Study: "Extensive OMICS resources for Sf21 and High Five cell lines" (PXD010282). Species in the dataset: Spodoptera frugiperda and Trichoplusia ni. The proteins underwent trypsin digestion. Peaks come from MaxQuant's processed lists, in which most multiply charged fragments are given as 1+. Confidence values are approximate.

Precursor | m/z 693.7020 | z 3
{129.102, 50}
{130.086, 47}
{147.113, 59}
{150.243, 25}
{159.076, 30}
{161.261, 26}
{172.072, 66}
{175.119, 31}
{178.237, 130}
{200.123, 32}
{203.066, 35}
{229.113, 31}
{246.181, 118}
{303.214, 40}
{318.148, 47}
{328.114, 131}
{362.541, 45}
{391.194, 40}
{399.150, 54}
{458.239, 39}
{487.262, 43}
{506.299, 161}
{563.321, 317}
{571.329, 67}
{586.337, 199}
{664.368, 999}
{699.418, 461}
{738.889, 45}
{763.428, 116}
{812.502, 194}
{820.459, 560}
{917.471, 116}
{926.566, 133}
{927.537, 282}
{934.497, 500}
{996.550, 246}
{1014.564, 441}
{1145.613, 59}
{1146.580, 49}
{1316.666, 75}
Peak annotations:
147.11 y1+ +K
246.18 y2+ +V
506.30 y4+ +PY
563.32 y5+ +G
664.37 y6+ +T
763.43 y7+ +V
820.46 y8+ +G
934.50 y9+ +N
487.26 b4+
586.34 b5+ +V
699.42 b6+ +L
812.50 b7+ +I
927.54 b8+ +D
1014.56 b9+ +S
1145.61 b10+ +M
1316.67 b12+ +NG
917.47 b17++
129.10 y1-H2O+
130.09 y1-NH3+
996.55 b9-H2O+
159.08 int TG
172.07 int NG
203.07 int DS
318.15 int GPY
458.24 int PFNV
571.33 int PFNVL
Interpretation: KPFNVLIDSMNGVTGPYVK (high)
Molecular formula: C95H151N23O27S
Precursor error: -1.4 ppm
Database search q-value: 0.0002
Order not shown by the fragments: K1-N4, P16-Y17